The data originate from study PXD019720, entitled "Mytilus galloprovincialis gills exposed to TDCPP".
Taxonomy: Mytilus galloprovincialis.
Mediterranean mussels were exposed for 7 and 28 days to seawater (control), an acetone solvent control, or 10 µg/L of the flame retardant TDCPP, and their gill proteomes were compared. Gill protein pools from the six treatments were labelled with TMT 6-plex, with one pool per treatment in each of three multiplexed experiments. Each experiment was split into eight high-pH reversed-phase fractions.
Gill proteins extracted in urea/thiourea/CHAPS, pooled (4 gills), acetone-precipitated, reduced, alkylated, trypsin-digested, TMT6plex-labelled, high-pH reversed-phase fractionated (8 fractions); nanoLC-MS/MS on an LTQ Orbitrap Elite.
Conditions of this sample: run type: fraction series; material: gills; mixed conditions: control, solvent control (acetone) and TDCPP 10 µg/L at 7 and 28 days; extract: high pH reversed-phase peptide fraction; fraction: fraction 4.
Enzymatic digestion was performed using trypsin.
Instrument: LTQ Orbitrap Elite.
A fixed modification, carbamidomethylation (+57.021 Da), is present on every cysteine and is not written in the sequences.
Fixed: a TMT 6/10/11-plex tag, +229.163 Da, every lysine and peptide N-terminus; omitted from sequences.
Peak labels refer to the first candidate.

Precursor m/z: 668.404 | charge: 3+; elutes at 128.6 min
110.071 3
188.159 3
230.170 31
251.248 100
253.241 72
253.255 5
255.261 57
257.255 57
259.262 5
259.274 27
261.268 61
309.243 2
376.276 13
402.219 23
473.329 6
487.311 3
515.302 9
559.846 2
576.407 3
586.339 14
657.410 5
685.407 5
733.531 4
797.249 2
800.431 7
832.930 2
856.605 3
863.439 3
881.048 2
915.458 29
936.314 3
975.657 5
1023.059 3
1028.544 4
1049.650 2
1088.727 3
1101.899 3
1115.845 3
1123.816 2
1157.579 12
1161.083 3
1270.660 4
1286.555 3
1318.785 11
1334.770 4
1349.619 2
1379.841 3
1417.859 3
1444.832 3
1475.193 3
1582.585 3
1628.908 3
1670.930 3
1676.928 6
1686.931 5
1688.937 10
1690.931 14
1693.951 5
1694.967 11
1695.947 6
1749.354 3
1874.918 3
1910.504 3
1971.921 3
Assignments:
376.276 → y1 +K
733.531 → y2 +K
975.657 → y4 +EL
1088.727 → y5 +I
1318.785 → y7 +DD
1417.859 → y8 +V
402.219 → b2 +GD
515.302 → b3 +I
586.339 → b4 +A
685.407 → b5 +V
800.431 → b6 +D
915.458 → b7 +D
1028.544 → b8 +I
1157.579 → b9 +E
1270.660 → b10 +L
487.311 → a3
657.410 → a5
230.170 → intact tag
Sequences that fit: {"GDIAVDDIELKK": "99%"}
Elemental formula: C81[13C]12H158N17[15N]3O27
Calculated monoisotopic mass: 2002.1919 Da
Bond coverage: 10 of 11
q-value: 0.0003
Taxon: Mytilus galloprovincialis
Order taken from the database: G1-D2